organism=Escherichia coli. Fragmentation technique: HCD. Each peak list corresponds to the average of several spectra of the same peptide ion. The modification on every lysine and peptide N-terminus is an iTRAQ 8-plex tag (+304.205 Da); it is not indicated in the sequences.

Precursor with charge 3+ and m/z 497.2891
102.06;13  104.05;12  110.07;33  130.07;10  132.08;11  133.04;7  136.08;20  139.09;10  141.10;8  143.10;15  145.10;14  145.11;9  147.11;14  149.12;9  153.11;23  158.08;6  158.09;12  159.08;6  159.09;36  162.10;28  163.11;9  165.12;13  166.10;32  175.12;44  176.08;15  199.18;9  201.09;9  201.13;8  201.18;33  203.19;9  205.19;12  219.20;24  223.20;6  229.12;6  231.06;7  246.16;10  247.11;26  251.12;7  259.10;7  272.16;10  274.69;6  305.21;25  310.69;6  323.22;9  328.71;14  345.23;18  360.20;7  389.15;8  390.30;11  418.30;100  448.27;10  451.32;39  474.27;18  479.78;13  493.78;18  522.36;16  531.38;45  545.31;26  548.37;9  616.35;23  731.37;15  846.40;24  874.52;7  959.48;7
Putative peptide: IIIDDAAEVAR
Chance of being right: 99%
Not ruled out: none found
Modifications: only the fixed ones
Calculated mass: 1488.8455 Da
Matched intensity: 37%
Bonds covered: 10 of 10
Source protein: Pyrimidine/purine nucleotide 5'-monophosphate nucleosidase (ppnN, P0ADR8)
Protein positions: 317-327
Species: Escherichia coli
Order not fixed by the main ion series: none
Assignments: 175.12 y1, 246.16 y2, 345.23 y3, 474.27 y4, 545.31 y5, 616.35 y6, 731.37 y7, 846.40 y8, 959.48 y9, 418.30 b1, 531.38 b2, 874.52 b5, 158.09 y1-NH3, 390.30 a1, 102.06 Imm-E, 305.21 whole tag